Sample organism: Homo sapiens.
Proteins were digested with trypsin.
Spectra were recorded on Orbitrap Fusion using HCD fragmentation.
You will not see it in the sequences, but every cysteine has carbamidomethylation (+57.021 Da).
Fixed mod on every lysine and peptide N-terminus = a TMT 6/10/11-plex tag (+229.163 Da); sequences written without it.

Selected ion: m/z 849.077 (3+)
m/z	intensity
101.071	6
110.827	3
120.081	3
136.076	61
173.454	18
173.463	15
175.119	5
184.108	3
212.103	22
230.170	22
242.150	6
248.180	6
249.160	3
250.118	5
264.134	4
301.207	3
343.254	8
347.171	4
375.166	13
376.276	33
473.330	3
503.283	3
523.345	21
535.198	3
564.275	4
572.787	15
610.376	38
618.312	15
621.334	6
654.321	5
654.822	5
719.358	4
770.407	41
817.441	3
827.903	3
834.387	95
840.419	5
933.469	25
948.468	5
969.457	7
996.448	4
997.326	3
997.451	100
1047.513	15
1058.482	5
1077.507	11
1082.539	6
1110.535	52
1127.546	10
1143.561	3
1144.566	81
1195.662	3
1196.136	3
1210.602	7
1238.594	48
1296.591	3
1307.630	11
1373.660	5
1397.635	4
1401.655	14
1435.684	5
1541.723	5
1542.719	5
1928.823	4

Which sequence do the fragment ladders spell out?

The precursor appears at m/z 849.077 with charge 3+; its neutral mass is 2544.209 Da.

With water plus a proton (19.018) as the starting point, the y ladder from the C-terminus reads:
y1 376.276: +357.258 = K(+229.16)
y2 523.345: +147.069 = F
y3 610.376: +87.031 = S
y4 770.407: +160.031 = C(+57.02)
y5 933.469: +163.062 = Y
y6 1047.513: +114.044 = N
y7 1144.566: +97.053 = P
y8 1307.630: +163.064 = Y
y9 1435.684: +128.054 = Q
Spacing between the final y ion and MH+: 1109.53 = residues left unassigned

From the N-terminus, the b series, with one proton (1.007) as its origin:
b1 343.254: +342.247 = L/I with the terminal +229.16
b2 503.283: +160.029 = C(+57.02)
b3 618.312: +115.029 = D
b4 719.358: +101.046 = T
b5 834.387: +115.029 = D
b6 997.451: +163.064 = Y
b7 1110.535: +113.084 = L/I
b8 1238.594: +128.059 = Q
b9 1401.655: +163.061 = Y

The peptide ICDTDYIQYPNYCSFK is the match, with a theoretical mass of 2544.207 Da. Caveat: nothing in these steps tells L from I.

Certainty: 0.99
Interpreted peaks: Imm-Q = 101.071, Imm-F = 120.081, Imm-Y = 136.076, PN-CO internal = 184.108, PN internal = 212.103, intact tag = 230.170, IQ internal = 242.150, b1 = 343.254, YPN internal = 375.166, y1 = 376.276, b2 = 503.283, y2 = 523.345, PNYC internal = 535.198, y7-NH3^2 = 564.275, y7^2 = 572.787, y3 = 610.376, b3 = 618.312, y8^2 = 654.321, y8^2 iso1 = 654.822, b4 = 719.358, y4 = 770.407, b5 = 834.387, y5 = 933.469, a6 = 969.457, b6 = 997.451, y6 = 1047.513, a7 = 1082.539, b7 = 1110.535, y7-NH3 = 1127.546, y7 = 1144.566, a8 = 1210.602, b8 = 1238.594, y8 = 1307.630, a9 = 1373.660, b9 = 1401.655, y9 = 1435.684